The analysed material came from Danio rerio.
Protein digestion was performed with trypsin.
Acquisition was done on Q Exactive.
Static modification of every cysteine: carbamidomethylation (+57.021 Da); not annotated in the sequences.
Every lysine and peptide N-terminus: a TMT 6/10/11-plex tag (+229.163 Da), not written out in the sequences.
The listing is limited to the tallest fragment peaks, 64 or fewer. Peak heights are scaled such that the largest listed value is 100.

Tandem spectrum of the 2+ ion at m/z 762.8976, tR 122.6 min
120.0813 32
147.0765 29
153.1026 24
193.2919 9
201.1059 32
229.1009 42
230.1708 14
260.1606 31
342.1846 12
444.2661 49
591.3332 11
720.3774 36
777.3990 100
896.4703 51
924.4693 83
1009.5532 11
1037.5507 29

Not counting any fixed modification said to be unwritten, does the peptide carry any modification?
No, there is none to report.

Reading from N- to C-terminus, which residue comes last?
Q, glutamine.

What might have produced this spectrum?
VDFEGFLPMLQ, high

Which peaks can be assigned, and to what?
147.0765 -> y1, 260.1606 -> y2, 444.2661 -> b2, 591.3332 -> b3, 720.3774 -> b4, 777.3990 -> b5, 924.4693 -> b6, 1037.5507 -> b7, 896.4703 -> a6, 1009.5532 -> a7, 201.1059 -> int PM-CO, 229.1009 -> int PM, 342.1846 -> int LPM, 120.0813 -> immonium F, 230.1708 -> whole tag

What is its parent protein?
Myosin, light chain 1, alkali; skeletal, fast (myl1, Q6P0G6), residues 104 to 114.